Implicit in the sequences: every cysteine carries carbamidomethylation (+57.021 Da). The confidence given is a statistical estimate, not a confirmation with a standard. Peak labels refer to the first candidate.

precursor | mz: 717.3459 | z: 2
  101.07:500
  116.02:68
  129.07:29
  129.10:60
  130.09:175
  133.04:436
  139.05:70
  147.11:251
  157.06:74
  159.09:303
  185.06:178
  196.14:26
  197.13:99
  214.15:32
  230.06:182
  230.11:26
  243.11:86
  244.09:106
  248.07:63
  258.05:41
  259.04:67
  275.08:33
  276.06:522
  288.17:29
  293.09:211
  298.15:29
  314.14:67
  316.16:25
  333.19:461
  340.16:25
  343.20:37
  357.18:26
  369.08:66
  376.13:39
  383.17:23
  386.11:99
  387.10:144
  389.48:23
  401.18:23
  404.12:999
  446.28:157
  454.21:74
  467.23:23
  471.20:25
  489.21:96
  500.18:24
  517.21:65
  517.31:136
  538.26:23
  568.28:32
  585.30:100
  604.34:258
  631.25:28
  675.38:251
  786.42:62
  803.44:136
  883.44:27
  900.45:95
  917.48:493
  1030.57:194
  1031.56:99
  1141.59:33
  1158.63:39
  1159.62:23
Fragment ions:
m/z 404.12: b3
m/z 276.06: b2
m/z 101.07: immonium Q
m/z 917.48: y8
m/z 333.19: y2
m/z 133.04: a1
m/z 159.09: immonium W
m/z 604.34: y5
m/z 147.11: y1
m/z 675.38: y6
m/z 1030.57: y9
m/z 130.09: y1-NH3
m/z 446.28: y3
m/z 387.10: b3-NH3
m/z 517.31: y4
m/z 803.44: y7
m/z 244.09: internal-DQ
m/z 386.11: b3-H2O
m/z 489.21: a4
m/z 900.45: y8-NH3
m/z 243.11: internal-NQ
m/z 314.14: internal-NQA
m/z 517.21: b4
m/z 248.07: a2
m/z 786.42: y7-NH3
m/z 129.10: y1-H2O
m/z 258.05: b2-H2O
m/z 376.13: a3
m/z 1158.63: y10
m/z 343.20: internal-ASAL
m/z 1141.59: y10-NH3
m/z 631.25: b5
m/z 230.11: internal-ASA
m/z 357.18: internal-DQI
m/z 316.16: y2-NH3
m/z 500.18: b4-NH3
m/z 401.18: internal-NQAS
Call: CDQINQASALWK - 0.99
Precursor error: +0.2 ppm
Share of listed intensity explained: 79%
Bonds covered: 10 of 11
Species: Helicobacter pylori
Measured neutral mass: 1432.677 Da

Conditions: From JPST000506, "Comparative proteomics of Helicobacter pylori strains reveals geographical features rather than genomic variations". Conditions of this sample: organism: Helicobacter pylori. Proteolysis: trypsin.